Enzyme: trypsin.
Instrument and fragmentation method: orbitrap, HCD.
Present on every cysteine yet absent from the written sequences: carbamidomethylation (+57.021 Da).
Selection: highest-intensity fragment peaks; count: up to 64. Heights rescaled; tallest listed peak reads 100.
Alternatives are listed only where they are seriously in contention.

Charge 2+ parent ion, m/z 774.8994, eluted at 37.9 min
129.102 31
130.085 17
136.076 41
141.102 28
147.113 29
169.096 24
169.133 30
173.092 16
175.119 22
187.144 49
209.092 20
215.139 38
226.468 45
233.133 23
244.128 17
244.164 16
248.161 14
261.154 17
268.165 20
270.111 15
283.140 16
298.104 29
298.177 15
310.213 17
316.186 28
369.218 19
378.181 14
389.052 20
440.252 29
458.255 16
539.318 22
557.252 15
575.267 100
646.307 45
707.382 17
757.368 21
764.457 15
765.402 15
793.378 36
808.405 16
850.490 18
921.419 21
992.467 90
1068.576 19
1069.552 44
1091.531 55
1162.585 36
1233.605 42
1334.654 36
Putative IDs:
- TLTAAVAQFAPSEDK, secure
Mods: none
Error: +0.7 ppm
Matched intensity: 62%
Cleavages seen: 10 of 14
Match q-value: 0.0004
Assigned peaks:
y1-H2O: 129.102
y1-NH3: 130.085
internal AP-CO: 141.102
y1: 147.113
internal AP: 169.096
internal TA: 173.092
a2: 187.144
b2: 215.139
y2-H2O: 244.128
b3-H2O: 298.177
b3: 316.186
b4-H2O: 369.218
b5-H2O: 440.252
b5: 458.255
b6-H2O: 539.318
y5-H2O: 557.252
y5: 575.267
y6: 646.307
y7: 793.378
y8: 921.419
y9: 992.467
y10: 1091.531
y11: 1162.585
y12: 1233.605
y13: 1334.654